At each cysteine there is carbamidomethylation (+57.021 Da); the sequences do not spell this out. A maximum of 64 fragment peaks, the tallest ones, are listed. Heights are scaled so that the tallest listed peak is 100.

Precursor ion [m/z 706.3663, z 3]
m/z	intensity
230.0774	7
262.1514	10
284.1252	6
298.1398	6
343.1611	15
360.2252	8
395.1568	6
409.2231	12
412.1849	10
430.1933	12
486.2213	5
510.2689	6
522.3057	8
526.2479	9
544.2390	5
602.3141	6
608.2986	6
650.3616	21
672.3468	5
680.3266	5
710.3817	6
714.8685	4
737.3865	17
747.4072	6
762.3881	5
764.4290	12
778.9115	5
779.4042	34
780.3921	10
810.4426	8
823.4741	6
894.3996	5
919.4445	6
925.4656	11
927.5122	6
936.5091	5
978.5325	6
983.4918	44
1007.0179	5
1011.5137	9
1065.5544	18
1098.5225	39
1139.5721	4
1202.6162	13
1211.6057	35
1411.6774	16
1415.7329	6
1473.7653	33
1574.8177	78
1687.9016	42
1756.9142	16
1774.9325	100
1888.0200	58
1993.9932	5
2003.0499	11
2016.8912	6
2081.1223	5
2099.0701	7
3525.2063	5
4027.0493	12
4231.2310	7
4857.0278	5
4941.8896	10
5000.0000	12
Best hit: NDLSITGTLHSVDQYLNVK (99%)
PTMs: none
Precursor error: -1.4 ppm
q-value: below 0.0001
Source protein: U6 snRNA-associated Sm-like protein LSm2 (BJG266_LOCUS10931, A0A818W0S8)
Order taken from the database: G7-L9, V12-D13, Q14-L16, N17-K19
Ion assignments: 360.2252: y3, 764.4290: y6, 978.5325: y8, 1065.5544: y9, 1202.6162: y10, 1473.7653: y13, 737.3865: y13^2+, 1574.8177: y14, 1687.9016: y15, 1774.9325: y16, 1888.0200: y17, 2003.0499: y18, 230.0774: b2, 343.1611: b3, 430.1933: b4, 1139.5721: b11, 747.4072: y6-NH3, 778.9115: y14-H2O^2+, 779.4042: y14-NH3^2+, 1756.9142: y16-H2O, 412.1849: b4-H2O, 526.2479: b5-NH3
Another precursor seems to contribute: AELDGFEQLFSR [z=2] - 262.1514: y2, 486.2213: b5, 522.3057: y4, 650.3616: y5, 983.4918: y8, 1098.5225: y9, 1211.6057: y10

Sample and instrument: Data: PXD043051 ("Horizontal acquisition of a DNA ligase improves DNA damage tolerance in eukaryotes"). The sample originates from Adineta vaga. Sample conditions: material: whole animal soluble protein extract. enzyme=trypsin. The mass spectrometer used for acquisition was timsTOF Pro.